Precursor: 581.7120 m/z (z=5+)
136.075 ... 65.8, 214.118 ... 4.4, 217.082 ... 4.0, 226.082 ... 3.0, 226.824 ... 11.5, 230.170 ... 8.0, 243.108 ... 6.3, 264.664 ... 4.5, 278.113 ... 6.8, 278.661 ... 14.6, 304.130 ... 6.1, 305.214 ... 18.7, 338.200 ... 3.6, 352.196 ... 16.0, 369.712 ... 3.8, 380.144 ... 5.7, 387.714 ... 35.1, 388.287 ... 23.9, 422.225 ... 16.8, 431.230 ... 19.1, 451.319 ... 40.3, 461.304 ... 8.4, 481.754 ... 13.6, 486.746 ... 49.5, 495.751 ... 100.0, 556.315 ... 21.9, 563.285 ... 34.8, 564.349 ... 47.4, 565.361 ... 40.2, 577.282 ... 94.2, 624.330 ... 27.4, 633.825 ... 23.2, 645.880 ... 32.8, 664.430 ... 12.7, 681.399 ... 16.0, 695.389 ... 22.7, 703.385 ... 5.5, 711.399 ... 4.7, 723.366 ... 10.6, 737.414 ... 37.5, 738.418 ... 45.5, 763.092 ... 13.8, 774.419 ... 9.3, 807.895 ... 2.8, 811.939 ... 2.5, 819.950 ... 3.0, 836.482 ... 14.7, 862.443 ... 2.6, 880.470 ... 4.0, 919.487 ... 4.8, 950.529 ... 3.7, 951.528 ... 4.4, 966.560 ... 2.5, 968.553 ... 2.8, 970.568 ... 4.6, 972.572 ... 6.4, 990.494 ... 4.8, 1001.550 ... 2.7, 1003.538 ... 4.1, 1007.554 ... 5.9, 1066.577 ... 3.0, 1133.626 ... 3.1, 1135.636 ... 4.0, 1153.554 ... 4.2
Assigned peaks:
451.319,y1
695.389,y3
564.349,y4++
645.880,y5++
681.399,y6++
738.418,y7++
819.950,y8++
556.315,b2
278.661,b2++
703.385,b3
352.196,b3++
774.419,b4
387.714,b4++
431.230,b5++
990.494,b6
495.751,b6++
1153.554,b7
577.282,b7++
633.825,b8++
807.895,b11++
422.225,b5-H2O++
486.746,b6-H2O++
217.082,int(SE)
278.113,int(YN)
380.144,int(SEY)
711.399,int(YK(tmtpro)D)
136.075,Imm-Y
305.214,tag ion
Putative peptide: (tmtpro)-NHFASEYIYNAYK(tmtpro)DEK(tmtpro), 0.99
Modifications: a TMTpro tag on the N-terminus, a TMTpro tag on K13 and a TMTpro tag on K16 | Theoretical neutral mass: 2903.5275 Da | Cleavages seen: 13 of 15 | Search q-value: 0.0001 | Precursor neutral mass: 2903.524 Da | Stretches of unproven order: N1-H2, D14-E15
Likely interfering peptide: (tmtpro)-GDFIVNQVNK(tmtpro)/3 at m/z 581.34, with y2 565.361, b3 624.330, y3 664.430, b4 737.414, b5 836.482, b6 950.529

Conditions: Proteolytic enzyme: trypsin. Instrument = Orbitrap Fusion Lumos.